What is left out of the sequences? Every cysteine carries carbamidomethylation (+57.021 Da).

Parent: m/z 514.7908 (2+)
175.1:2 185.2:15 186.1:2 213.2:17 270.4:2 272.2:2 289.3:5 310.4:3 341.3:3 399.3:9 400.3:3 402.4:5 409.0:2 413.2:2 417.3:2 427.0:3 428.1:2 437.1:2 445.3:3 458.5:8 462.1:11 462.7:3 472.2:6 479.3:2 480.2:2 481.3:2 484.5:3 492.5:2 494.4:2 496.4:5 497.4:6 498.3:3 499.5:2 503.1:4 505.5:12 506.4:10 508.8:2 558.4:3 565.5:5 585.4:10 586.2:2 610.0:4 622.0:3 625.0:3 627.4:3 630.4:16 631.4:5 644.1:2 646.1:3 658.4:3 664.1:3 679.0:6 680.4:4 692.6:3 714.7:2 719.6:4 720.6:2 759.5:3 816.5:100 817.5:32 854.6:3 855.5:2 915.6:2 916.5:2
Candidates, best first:
1) IVGELDNIR - 0.99
PTMs: none
Molecular formula: C44H77N13O15
Error: +0.8 ppm
Share of listed intensity explained: 58%
Backbone bonds with an ion: 6 of 8
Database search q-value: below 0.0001
Protein's organism: Magallana gigas
Neutral mass: 1027.567 Da
Order taken from the database: L5-D6, N7-I8
What each peak is:
402.4: y3
630.4: y5
759.5: y6
816.5: y7
915.6: y8
213.2: b2
399.3: b4
627.4: b6
854.6: b8
494.4: b5-H2O
185.2: a2
505.5: p-H2O²⁺
400.3: b4 iso1
631.4: y5 iso1
817.5: y7 iso1
916.5: y8 iso1

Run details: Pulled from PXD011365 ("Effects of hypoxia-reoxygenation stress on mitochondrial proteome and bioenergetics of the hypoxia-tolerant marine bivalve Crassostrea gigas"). Material from Magallana gigas was analysed. Recorded for this sample: material: gill mitochondria; extract: phosphoprotein-enriched mitochondrial proteins. Proteins were proteolysed with trypsin. Fragment m/z values are accurate only to about 0.5.